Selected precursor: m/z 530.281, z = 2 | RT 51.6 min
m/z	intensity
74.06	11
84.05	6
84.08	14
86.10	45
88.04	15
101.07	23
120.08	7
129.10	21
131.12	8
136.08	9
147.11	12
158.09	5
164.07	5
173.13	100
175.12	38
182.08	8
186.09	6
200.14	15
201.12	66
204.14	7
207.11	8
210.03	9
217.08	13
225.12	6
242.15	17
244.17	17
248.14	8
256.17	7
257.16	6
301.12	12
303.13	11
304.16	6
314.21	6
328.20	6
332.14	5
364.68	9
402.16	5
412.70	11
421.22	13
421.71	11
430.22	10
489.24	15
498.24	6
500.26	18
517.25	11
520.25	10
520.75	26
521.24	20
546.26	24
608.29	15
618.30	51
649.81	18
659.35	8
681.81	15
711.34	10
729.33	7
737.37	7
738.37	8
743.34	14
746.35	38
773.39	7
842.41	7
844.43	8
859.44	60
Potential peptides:
* TVLQTNNNR - 99%
Chemical formula: C42H74N16O16
Calculated mass: 1058.5469 Da
Matched intensity: 52%
Backbone bonds with an ion: 5 of 8
Precursor neutral mass: 1058.547 Da
Peak assignments: 74.06 = a1; 84.05 = Imm-Q-NH3; 86.10 = Imm-L/I; 101.07 = Imm-Q; 158.09 = y1-NH3; 173.13 = a2; 175.12 = y1; 201.12 = b2; 242.15 = int LQ; 314.21 = b3; 364.68 = y6-H2O^2; 421.22 = y7-H2O^2; 421.71 = y7-NH3^2; 430.22 = y7^2; 517.25 = y4; 618.30 = y5; 729.33 = y6-NH3; 746.35 = y6; 842.41 = y7-NH3; 859.44 = y7

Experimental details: The sample: organism: Synechococcus; treatment: cyanophage infection. Proteolytic enzyme: trypsin. Spectra from Q Exactive, fragmentation method HCD.